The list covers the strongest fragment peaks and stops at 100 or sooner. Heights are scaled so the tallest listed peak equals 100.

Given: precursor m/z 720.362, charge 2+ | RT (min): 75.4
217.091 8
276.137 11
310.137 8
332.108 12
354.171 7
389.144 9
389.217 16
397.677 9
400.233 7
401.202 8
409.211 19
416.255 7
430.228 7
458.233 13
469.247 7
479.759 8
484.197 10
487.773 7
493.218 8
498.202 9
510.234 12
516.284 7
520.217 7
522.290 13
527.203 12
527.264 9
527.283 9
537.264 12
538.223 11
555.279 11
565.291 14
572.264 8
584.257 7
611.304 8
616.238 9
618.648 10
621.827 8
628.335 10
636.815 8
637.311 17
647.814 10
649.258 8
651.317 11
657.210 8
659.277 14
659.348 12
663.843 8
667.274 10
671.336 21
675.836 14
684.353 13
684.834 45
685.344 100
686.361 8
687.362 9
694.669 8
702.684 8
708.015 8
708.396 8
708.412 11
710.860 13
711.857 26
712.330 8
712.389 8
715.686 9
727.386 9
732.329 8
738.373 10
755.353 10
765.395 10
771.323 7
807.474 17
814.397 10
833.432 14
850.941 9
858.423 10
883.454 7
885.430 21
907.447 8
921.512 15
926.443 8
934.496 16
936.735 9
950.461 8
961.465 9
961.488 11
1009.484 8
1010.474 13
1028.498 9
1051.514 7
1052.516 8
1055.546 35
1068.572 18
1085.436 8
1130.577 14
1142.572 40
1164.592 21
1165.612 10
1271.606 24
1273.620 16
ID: APESGLAEYLFDK, probability 99%
Modifications: none
Elemental formula: C66H98N14O22
Calculated monoisotopic mass: 1438.6980 Da
Matched intensity: 29%
Bond coverage: 9 of 12
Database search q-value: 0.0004
Source protein: Ferritin heavy chain (FTH1, P02794)
Residues: 161-173
Species: Homo sapiens
Precursor neutral mass: 1438.709 Da
Cleavage: one end was not made by the enzyme
Ion assignments:
y5: 685.344
y12++: 684.834
y10: 1142.572
y9: 1055.546
y11: 1271.606
y7: 885.430
y3: 409.211
y12-H2O++: 675.836
y4: 522.290
b6-H2O: 537.264
b6: 555.279
b8: 755.353
y6: 814.397
a6: 527.283

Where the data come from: Sampled organism(s): Homo sapiens. Recorded for this sample: material: cerebral cortex; clinical group: chronic traumatic encephalopathy; extract: sarkosyl-insoluble fraction. The protein sample was treated with trypsin for digestion. The instrument was timsTOF Pro.